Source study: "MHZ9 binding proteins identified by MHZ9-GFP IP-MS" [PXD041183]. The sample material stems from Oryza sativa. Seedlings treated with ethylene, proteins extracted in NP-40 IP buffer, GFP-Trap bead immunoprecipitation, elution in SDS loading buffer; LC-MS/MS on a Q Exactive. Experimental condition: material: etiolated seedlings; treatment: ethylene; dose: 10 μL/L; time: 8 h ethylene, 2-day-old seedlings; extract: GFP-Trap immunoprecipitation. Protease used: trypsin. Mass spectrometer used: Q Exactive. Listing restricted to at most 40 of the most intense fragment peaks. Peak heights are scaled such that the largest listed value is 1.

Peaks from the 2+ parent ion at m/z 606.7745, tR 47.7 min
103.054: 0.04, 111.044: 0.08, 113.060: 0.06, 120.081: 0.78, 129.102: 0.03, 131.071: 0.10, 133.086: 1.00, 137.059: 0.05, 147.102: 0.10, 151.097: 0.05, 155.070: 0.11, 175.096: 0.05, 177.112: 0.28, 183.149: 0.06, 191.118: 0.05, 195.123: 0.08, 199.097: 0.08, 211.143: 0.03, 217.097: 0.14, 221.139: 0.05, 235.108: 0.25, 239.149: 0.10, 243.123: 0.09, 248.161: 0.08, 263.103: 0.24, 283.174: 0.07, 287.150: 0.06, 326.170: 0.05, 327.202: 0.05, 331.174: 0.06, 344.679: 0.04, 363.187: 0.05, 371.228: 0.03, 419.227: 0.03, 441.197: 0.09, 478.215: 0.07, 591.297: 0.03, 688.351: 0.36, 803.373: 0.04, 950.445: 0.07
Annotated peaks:
248.161 → y_2 +TK
363.187 → y_3 +D
478.215 → y_4 +D
591.297 → y_5 +L
688.351 → y_6 +P
344.679 → y_6++
803.373 → y_7 +D
950.445 → y_8 +F
263.103 → b_2 +FD
129.102 → y_1-H2O
287.150 → y_5-H2O++
235.108 → a_2
183.149 → int. PL-CO
211.143 → int. PL
326.170 → int. DPL
441.197 → int. DPLD
120.081 → imm. F
First choice: FDFDPLDDTK (prob. 0.99)
Chemical formula: C55H77N11O20; Mass error: -0.2 ppm; Explained intensity: 46%; Measured neutral mass: 1211.534 Da